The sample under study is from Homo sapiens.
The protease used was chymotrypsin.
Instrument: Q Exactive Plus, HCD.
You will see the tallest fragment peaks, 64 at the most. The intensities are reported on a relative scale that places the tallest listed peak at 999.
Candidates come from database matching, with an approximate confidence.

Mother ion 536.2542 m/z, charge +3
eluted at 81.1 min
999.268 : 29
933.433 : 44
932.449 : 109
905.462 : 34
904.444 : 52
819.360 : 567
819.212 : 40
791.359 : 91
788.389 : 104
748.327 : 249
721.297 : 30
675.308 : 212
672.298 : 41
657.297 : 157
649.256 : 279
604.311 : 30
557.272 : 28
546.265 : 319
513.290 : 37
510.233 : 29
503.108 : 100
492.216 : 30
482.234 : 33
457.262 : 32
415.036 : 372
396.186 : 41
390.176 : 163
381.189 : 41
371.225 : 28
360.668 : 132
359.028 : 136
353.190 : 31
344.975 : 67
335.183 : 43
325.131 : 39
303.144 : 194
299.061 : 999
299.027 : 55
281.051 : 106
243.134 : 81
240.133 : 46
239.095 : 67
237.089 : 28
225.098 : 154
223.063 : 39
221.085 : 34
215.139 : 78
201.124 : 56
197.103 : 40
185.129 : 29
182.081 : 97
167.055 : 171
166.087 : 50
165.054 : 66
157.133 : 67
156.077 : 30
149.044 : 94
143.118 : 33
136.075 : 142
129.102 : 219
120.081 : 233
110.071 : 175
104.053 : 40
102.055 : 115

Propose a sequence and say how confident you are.
FDRDDVALEGVSHF
Reliability: very high, 99%
Other possibilities: none

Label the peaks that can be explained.
166.087 y1; 303.144 y2; 390.176 y3; 546.265 y5; 675.308 y6; 788.389 y7; 649.256 b5; 325.131 b5++; 748.327 b6; 819.360 b7; 932.449 b8; 657.297 y6-H2O; 904.444 a8; 381.189 internal-GVSH; 102.055 E immonium; 110.071 H immonium; 120.081 F immonium